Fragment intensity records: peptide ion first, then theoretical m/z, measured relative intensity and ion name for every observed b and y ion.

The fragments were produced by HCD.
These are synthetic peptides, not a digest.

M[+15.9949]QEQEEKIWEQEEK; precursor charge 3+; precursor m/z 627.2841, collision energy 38
- '147.113' '280' <y(1)>
- '276.101' '240' <b(2)>
- '276.155' '230' <y(2)>
- '405.144' '190' <b(3)>
- '405.198' '100' <y(3)>
- '533.257' '240' <y(4)>
- '662.299' '440' <y(5)>
- '848.378' '1000' <y(6)>
- '961.463' '320' <y(7)>
- '1089.557' '110' <y(8)>

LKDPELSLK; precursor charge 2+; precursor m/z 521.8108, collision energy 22
- '147.113' '40' <y(1)>
- '242.186' '440' <b(2)>
- '260.197' '20' <y(2)>
- '347.229' '20' <y(3)>
- '357.213' '300' <b(3)>
- '460.313' '40' <y(4)>
- '465.269' '310' <y(8)++>
- '583.309' '20' <b(5)>
- '686.408' '510' <y(6)>
- '696.393' '10' <b(6)>
- '783.425' '20' <b(7)>
- '801.435' '1000' <y(7)>
- '896.509' '30' <b(8)>
- '929.530' '30' <y(8)>

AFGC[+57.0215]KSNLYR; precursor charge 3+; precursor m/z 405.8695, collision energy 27
- '175.119' '60' <y(1)>
- '219.113' '90' <b(2)>
- '338.182' '100' <y(2)>
- '390.722' '160' <y(6)++>
- '451.266' '70' <y(3)>
- '470.737' '180' <y(7)++>
- '499.248' '1000' <y(8)++>
- '564.260' '30' <b(5)>
- '565.309' '110' <y(4)>
- '572.782' '310' <y(9)++>
- '652.341' '480' <y(5)>
- '780.436' '270' <y(6)>

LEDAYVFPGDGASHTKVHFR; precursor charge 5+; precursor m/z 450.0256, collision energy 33
- '175.119' '280' <y(1)>
- '230.127' '70' <y(3)++>
- '243.134' '130' <b(2)>
- '308.844' '40' <y(7)+++>
- '322.187' '210' <y(2)>
- '343.708' '20' <y(5)++>
- '358.161' '320' <b(3)>
- '380.540' '40' <y(10)+++>
- '394.232' '70' <y(6)++>
- '418.883' '80' <y(11)+++>
- '429.198' '210' <b(4)>
- '437.890' '40' <y(12)+++>
- '459.246' '400' <y(3)>
- '462.762' '190' <y(7)++>
- '470.241' '590' <y(13)+++>
- '506.278' '190' <y(8)++>
- '541.796' '70' <y(9)++>
- '558.315' '460' <y(4)>
- '570.307' '460' <y(10)++>
- '592.261' '200' <b(5)>
- '627.821' '230' <y(11)++>
- '656.331' '1000' <y(12)++>
- '686.410' '360' <y(5)>
- '691.330' '80' <b(6)>
- '704.858' '100' <y(13)++>
- '787.457' '470' <y(6)>
- '924.516' '110' <y(7)>
- '1011.548' '60' <y(8)>

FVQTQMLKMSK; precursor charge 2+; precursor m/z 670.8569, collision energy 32
- '147.113' '700' <y(1)>
- '234.145' '370' <y(2)>
- '247.144' '490' <b(2)>
- '365.185' '400' <y(3)>
- '375.203' '270' <b(3)>
- '476.250' '90' <b(4)>
- '493.280' '420' <y(4)>
- '547.788' '340' <y(9)++>
- '597.323' '310' <y(10)++>
- '604.309' '80' <b(5)>
- '606.364' '250' <y(5)>
- '737.405' '440' <y(6)>
- '848.433' '210' <b(7)>
- '865.463' '290' <y(7)>
- '966.511' '1000' <y(8)>
- '1094.570' '760' <y(9)>
- '1107.569' '100' <b(9)>

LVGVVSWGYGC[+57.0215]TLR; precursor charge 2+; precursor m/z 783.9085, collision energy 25
- '175.119' '40' <y(1)>
- '213.160' '260' <b(2)>
- '270.181' '300' <b(3)>
- '288.203' '20' <y(2)>
- '369.250' '440' <b(4)>
- '389.251' '30' <y(3)>
- '468.318' '150' <b(5)>
- '506.737' '30' <y(8)++>
- '549.281' '30' <y(4)>
- '550.253' '20' <y(9)++>
- '555.350' '40' <b(6)>
- '599.787' '50' <y(10)++>
- '606.303' '180' <y(5)>
- '649.322' '10' <y(11)++>
- '677.832' '90' <y(12)++>
- '727.366' '40' <y(13)++>
- '741.429' '30' <b(7)>
- '769.366' '150' <y(6)>
- '798.451' '20' <b(8)>
- '826.388' '690' <y(7)>
- '961.514' '20' <b(9)>
- '1012.467' '400' <y(8)>
- '1099.499' '1000' <y(9)>
- '1198.567' '790' <y(10)>
- '1297.636' '40' <y(11)>
- '1354.657' '330' <y(12)>